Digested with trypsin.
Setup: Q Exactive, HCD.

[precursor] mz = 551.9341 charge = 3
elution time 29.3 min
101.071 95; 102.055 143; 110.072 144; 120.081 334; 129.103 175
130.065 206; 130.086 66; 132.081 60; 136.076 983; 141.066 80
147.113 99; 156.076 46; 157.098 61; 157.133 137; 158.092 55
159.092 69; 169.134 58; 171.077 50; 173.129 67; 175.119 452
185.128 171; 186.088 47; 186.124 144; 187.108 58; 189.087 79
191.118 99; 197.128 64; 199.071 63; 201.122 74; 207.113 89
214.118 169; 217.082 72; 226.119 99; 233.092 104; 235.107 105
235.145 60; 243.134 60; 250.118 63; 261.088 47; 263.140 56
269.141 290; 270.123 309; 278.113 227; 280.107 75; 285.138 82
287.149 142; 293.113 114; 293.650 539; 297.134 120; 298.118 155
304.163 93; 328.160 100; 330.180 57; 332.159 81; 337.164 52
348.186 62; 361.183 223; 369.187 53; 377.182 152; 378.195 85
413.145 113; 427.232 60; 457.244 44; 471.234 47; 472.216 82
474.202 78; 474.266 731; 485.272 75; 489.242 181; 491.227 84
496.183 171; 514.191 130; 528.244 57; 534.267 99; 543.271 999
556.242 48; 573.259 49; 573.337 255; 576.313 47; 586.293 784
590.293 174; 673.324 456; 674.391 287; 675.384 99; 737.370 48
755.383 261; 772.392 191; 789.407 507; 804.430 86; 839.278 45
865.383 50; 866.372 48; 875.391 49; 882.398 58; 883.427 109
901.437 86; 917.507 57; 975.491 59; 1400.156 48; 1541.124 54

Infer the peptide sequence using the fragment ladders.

The precursor has m/z 551.9341 and charge 3+, which gives a neutral mass of 1652.780 Da.

y ions, from the C-terminus, starting at water plus a proton (19.018):
y1 175.119: +156.101 = R
y2 304.163: +129.044 = E
y3 361.183: +57.020 = G
y4 489.242: +128.059 = Q
y5 586.293: +97.051 = P
y6 673.324: +87.031 = S
y7 772.392: +99.068 = V
y8 901.437: +129.045 = E
Beyond the last y ion, up to the whole peptide (MH+): 752.35 = an unresolved gap

Take a proton (1.007) as the start and read the b series from the N-terminus:
b2 278.113: +277.106 = a gap that may be N + Y (this step gives no order)
b3 377.182: +99.069 = V
b4 491.227: +114.045 = N
b5 590.293: +99.066 = V
b7 882.398: +292.105 = a gap that may be E + Y (this step gives no order)

From b 590.293, y 901.437 and the neutral mass: 163.07 = Y

The steps fix [277.106 Da]VNVYEVSPQGER, where a mass stands for residues that they leave open.

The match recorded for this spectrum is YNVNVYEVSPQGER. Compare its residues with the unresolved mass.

277.106: YN, 277.106 by calculation
Peptide mass: 1652.779 Da (calculated).

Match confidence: firm, 99%
Peak assignments:
136.076  Y immonium
586.293  y5
293.650  y5(2+)
673.324  y6
175.119  y1
278.113  b2
361.183  y3
772.392  y7
489.242  y4
590.293  b5
377.182  b3
102.055  E immonium
883.427  y8-18
328.160  y6-18(2+)
101.071  Q immonium
304.163  y2
901.437  y8
491.227  b4
285.138  y5-17(2+)
472.216  y4-17
474.202  b4-17
250.118  a2
427.232  NVNV internal
882.398  b7
158.092  y1-17
337.164  y6(2+)
261.088  b2-17
471.234  y4-18